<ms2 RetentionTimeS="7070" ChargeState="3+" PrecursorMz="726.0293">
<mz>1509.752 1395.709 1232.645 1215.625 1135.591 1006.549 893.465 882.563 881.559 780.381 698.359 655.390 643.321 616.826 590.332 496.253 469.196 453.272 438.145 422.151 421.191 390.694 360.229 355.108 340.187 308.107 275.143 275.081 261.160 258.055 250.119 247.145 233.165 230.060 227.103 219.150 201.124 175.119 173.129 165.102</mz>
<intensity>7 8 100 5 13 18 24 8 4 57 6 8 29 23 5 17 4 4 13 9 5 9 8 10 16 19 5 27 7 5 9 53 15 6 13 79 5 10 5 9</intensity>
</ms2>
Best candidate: FVLFC[Carbamidomethyl]NYPELIHFSYAR (99%)
PTMs: carbamidomethylation on C5
Elemental formula: C105H146N24O25S
Intensity explained: 88%
From protein: GTPase Der (der, Q8RGV7)
Neutral mass: 2175.066 Da
Order taken from the database: F1-V2, F4-C5, S14-A16
Annotation:
175.12: y1
219.15: a2
227.10: internal PE
233.17: internal LF-CO
247.15: b2
261.16: internal LF
275.08: internal C[Carbamidomethyl]N
308.11: internal FC[Carbamidomethyl]
340.19: internal PEL
360.23: b3
390.69: y6(2+)
421.19: internal LFC[Carbamidomethyl]
422.15: internal FC[Carbamidomethyl]N
438.15: internal C[Carbamidomethyl]NY
453.27: internal PELI
496.25: y4
590.33: internal PELIH
616.83: y10(2+)
643.32: y5
698.36: y11(2+)
780.38: y6
893.47: y7
1006.55: y8
1135.59: y9
1215.63: y10-NH3
1232.65: y10
1395.71: y11
1509.75: y12

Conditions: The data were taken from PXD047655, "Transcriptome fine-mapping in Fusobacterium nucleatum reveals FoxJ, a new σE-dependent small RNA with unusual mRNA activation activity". The sample was taken from Fusobacterium nucleatum subsp. nucleatum ATCC 23726. The sample: strain: ATCC 23726; material: cells; genome: NZ_CP028109.1. Proteolysis was carried out with trypsin. Instrument: Orbitrap Fusion, HCD.